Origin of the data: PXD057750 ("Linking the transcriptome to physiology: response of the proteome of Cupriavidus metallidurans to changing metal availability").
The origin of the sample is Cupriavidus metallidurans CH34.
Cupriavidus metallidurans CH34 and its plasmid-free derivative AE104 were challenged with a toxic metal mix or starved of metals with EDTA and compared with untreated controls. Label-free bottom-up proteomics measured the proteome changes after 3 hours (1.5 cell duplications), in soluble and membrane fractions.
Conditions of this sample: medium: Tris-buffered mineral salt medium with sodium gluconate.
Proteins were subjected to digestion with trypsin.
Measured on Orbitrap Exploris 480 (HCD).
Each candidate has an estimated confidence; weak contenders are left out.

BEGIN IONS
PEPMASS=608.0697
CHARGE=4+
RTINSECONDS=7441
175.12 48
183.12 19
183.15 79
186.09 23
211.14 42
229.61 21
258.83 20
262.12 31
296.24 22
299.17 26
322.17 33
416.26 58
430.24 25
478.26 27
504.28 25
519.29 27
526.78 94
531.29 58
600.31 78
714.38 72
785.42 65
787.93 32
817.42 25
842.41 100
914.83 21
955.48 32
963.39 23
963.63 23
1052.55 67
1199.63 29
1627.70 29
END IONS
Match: KSEGLQAAFNAIFPISSHN(deam)GLAR (90%)
Mods: deamidation on N19
Bonds covered: 9 of 22
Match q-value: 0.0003
Species: Cupriavidus metallidurans
Observed mass: 2428.250 Da
Stretches of unproven order: K1-Q6, F9-I12, P14-I15, S16-H18, G20-A22
Peak assignments: 175.12 = y1, 416.26 = y4, 531.29 = y5, 842.41 = y8, 1052.55 = y10, 526.78 = y10²⁺, 1199.63 = y11, 600.31 = y11²⁺, 322.17 = b6²⁺, 714.38 = b7, 785.42 = b8, 183.15 = internal PI-CO, 186.09 = internal NA, 211.14 = internal PI, 262.12 = internal FN, 299.17 = internal GLQ